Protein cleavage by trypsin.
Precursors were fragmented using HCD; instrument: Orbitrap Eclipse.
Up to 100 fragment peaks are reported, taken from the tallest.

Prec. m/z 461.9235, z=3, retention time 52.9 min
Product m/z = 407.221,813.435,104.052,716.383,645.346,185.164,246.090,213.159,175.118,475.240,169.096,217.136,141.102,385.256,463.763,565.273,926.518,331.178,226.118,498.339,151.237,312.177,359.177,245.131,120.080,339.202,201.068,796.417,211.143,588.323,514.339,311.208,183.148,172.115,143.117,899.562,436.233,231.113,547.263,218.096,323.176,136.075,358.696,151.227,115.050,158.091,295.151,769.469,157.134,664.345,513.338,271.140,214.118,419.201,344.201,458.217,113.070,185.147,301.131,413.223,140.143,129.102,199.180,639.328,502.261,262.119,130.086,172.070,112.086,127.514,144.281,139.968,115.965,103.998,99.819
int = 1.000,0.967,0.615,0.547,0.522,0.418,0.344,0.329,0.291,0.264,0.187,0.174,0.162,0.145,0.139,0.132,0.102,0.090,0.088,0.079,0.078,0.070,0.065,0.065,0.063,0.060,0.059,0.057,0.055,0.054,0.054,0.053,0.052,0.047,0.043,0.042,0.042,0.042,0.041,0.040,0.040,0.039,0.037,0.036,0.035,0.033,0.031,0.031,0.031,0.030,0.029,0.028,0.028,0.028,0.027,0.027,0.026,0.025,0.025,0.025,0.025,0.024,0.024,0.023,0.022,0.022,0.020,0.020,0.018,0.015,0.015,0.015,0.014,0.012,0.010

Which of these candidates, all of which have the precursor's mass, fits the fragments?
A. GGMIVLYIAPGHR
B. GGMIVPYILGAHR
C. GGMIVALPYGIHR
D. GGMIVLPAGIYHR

Selected: D, GGMIVLPAGIYHR.

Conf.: near certain
Peak labels: 175.118 is y1 | 312.177 is y2 | 475.240 is y3 | 588.323 is y4 | 645.346 is y5 | 323.176 is y5^2+ | 716.383 is y6 | 358.696 is y6^2+ | 813.435 is y7 | 407.221 is y7^2+ | 926.518 is y8 | 463.763 is y8^2+ | 115.050 is b2 | 246.090 is b3 | 359.177 is b4 | 158.091 is y1-17 | 295.151 is y2-17 | 458.217 is y3-17 | 218.096 is a3 | 331.178 is a4 | 141.102 is int PA-28 | 169.096 is int PA | 183.148 is int LP-28 | 185.164 is int IV-28 | 211.143 is int LP | 213.159 is int IV | 217.136 is int MI-28 | 226.118 is int PAG | 245.131 is int MI | 301.131 is int YH | 339.202 is int LPAG | 344.201 is int MIV | 502.261 is int PAGIY | 639.328 is int PAGIYH | 104.052 is immonium M | 112.086 is immonium R-17 | 136.075 is immonium Y